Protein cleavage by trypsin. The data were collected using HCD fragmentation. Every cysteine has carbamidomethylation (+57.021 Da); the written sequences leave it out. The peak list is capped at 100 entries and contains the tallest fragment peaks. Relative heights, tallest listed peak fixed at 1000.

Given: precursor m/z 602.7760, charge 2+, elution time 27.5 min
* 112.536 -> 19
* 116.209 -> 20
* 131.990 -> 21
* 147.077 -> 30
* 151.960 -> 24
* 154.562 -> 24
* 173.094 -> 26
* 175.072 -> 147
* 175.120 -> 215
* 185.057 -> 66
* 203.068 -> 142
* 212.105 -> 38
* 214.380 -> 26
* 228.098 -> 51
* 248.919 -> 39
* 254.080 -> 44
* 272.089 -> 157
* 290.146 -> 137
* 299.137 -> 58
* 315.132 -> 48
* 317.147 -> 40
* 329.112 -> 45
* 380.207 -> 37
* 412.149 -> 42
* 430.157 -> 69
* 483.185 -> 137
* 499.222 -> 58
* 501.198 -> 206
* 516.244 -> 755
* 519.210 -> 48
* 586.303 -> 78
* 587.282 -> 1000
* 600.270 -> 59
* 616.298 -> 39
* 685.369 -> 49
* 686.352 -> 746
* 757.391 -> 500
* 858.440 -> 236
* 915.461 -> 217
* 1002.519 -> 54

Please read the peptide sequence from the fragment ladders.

The precursor, m/z 602.7760 with charge state 2+, has neutral mass 1203.537 Da.

Reading from the C-terminal end, the y series starts at water plus a proton (19.018):
y1 175.120: +156.102 = R
y2 290.146: +115.026 = possibly D
y4 516.244: +226.098 = a gap, perhaps E + P
y5 587.282: +71.038 = A
y6 686.352: +99.070 = V
y7 757.391: +71.039 = A
y8 858.440: +101.049 = T
y9 915.461: +57.021 = G
What is left from the last y ion to MH+: 289.08 = a gap, perhaps C(+57.02) + E

b series | from N-terminus | start H+ (1.007):
b2 203.068: +202.061 = a gap, perhaps A + M, or D + S
b? 519.210: +316.142 = a gap, perhaps C(+57.02) + R

Across the two ladders, b 203.068 to the complement of y 915.461: 87.02 = S

Partial sequence: [202.061 Da]SGTAVA[226.098 Da][115.026 Da]R.

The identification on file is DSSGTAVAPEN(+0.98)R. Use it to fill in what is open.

Gap 202.061 -> DS (202.059)
Gap 226.098 -> PE (226.095)
Gap 115.026 -> N(+0.98) (115.027)
Its calculated mass is 1203.537 Da, and the precursor gives 1203.537.

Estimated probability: 0.99
Assigned peaks:
587.28	y5
516.24	y4
686.35	y6
757.39	y7
858.44	y8
915.46	y9
175.12	y1
501.20	b6-H2O
272.09	b3-H2O
175.07	a2
203.07	b2
290.15	y2
430.16	b5-H2O
185.06	b2-H2O
600.27	b7-H2O
499.22	y4-NH3
519.21	b6
329.11	b4-H2O
317.15	internal SGTA
173.09	internal TA